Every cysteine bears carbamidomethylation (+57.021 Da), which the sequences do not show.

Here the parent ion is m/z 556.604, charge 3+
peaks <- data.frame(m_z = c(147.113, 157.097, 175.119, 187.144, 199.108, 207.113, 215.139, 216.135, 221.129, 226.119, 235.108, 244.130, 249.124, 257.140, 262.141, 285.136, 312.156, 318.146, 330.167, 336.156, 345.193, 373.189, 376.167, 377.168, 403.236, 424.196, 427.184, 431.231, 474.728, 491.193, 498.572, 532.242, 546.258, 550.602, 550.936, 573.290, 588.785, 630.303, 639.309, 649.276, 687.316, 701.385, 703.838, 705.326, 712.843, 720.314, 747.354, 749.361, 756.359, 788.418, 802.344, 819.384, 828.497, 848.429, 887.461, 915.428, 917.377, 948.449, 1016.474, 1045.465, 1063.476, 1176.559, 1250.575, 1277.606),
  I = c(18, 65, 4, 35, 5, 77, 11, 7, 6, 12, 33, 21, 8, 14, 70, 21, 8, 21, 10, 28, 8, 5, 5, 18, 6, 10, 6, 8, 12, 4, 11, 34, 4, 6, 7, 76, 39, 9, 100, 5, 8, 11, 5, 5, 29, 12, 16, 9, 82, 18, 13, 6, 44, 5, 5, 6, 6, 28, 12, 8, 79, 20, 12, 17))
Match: GVSFTIDCSKPVDDK
Chance of being right: 99%
PTMs: only the fixed ones
Calculated mass: 1666.7872 Da
Matched intensity: 82%
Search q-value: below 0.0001
Residues the ladder does not order: G1-V2, P11-V12
Peak labels:
147.11	y1
157.10	b2
187.14	internal TI-CO
207.11	internal SF-CO
215.14	internal TI
216.14	a3
221.13	internal FT-CO
226.12	b3-H2O
235.11	internal SF
244.13	b3
249.12	internal FT
262.14	y2
312.16	internal PVD
318.15	internal SFT-H2O
330.17	internal TID
336.16	internal SFT
373.19	b4-H2O
376.17	internal CSK
377.17	y3
427.18	internal PVDD
474.73	y8²⁺
491.19	internal DCSK
532.24	y9²⁺
550.60	p-H2O³⁺
550.94	p-H2O³⁺ iso1
573.29	y5
588.79	y10²⁺
630.30	y11-H2O²⁺
639.31	y11²⁺
701.39	y6
703.84	b13²⁺
712.84	y12²⁺
747.35	y13-H2O²⁺
756.36	y13²⁺
788.42	y7
948.45	y8
1045.47	y9-H2O
1063.48	y9
1176.56	y10
1277.61	y11

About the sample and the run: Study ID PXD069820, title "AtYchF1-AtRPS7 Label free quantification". Sample from Arabidopsis thaliana. Total protein from 11-day-old whole seedlings, chloroform-methanol precipitation, urea lysis, DTT/iodoacetamide, overnight tryptic digestion, C18 desalting; label-free LC-MS/MS on an Orbitrap Fusion Lumos. The sample: material: whole seedlings; time: 11 days old. The digestion used trypsin. Mass spectrometer Orbitrap Fusion Lumos, fragmentation HCD.